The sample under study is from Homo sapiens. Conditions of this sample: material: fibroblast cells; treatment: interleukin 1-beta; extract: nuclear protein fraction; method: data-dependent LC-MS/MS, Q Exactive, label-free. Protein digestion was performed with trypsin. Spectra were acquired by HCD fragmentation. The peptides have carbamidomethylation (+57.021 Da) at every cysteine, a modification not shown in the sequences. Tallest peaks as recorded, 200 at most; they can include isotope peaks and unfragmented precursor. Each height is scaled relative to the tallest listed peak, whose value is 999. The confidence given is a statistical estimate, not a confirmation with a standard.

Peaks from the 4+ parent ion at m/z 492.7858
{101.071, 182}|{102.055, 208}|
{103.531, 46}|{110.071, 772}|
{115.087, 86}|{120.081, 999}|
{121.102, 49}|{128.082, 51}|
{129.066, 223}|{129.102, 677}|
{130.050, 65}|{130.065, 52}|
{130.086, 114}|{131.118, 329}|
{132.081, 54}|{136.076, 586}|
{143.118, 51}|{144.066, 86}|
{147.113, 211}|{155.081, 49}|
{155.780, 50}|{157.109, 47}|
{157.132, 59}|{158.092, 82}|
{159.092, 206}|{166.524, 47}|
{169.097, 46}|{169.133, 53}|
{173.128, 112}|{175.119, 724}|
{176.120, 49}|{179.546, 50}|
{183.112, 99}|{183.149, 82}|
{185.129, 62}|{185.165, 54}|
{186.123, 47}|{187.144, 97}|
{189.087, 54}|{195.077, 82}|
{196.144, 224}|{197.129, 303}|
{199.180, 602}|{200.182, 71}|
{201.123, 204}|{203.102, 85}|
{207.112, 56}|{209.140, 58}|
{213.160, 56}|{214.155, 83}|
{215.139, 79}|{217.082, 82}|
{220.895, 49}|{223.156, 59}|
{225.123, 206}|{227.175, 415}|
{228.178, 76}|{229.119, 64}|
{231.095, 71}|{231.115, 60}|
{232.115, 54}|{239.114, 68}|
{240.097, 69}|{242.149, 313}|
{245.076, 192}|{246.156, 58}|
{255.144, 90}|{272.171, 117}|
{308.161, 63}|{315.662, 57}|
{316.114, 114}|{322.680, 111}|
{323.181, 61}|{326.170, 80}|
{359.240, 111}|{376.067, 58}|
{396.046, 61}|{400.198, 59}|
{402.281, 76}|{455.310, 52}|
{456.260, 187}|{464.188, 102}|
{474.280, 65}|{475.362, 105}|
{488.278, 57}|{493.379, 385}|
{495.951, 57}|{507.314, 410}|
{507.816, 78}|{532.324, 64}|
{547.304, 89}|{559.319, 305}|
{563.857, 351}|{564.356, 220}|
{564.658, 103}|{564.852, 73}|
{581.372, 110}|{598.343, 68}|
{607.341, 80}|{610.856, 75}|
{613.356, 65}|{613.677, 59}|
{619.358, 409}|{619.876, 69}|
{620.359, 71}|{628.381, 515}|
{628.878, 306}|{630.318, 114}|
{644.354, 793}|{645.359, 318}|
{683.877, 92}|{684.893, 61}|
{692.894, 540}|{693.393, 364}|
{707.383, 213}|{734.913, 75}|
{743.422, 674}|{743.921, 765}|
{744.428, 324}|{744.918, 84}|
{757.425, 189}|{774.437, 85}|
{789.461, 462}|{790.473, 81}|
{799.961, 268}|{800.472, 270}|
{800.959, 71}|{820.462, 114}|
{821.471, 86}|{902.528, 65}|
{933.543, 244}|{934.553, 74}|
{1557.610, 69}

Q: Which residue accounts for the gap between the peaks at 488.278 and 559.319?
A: Gap: 71.041 | Match: alanine (A) | Residue mass: 71.037

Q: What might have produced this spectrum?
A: {"IQQLTEEIGRLKAEIAR": "99%"}

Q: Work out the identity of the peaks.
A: 175.12 -> y1, 246.16 -> y2, 359.24 -> y3, 488.28 -> y4, 559.32 -> y5, 507.31 -> y9^2, 563.86 -> y10^2, 628.38 -> y11^2, 692.89 -> y12^2, 743.42 -> y13^2, 495.95 -> y13^3, 799.96 -> y14^2, 242.15 -> b2, 157.11 -> y1-H2O, 158.09 -> y1-NH3, 734.91 -> y13-NH3^2, 225.12 -> b2-NH3, 214.16 -> a2, 455.31 -> internal GRLK, 101.07 -> immonium Q, 102.06 -> immonium E, 507.82 -> y9^2 13C, 564.36 -> y10^2 13C, 564.85 -> y10^2 13C2, 628.88 -> y11^2 13C, 693.39 -> y12^2 13C, 743.92 -> y13^2 13C, 744.43 -> y13^2 13C2

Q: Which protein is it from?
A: Nucleoprotein TPR (TPR, P12270), residues 1368 to 1384.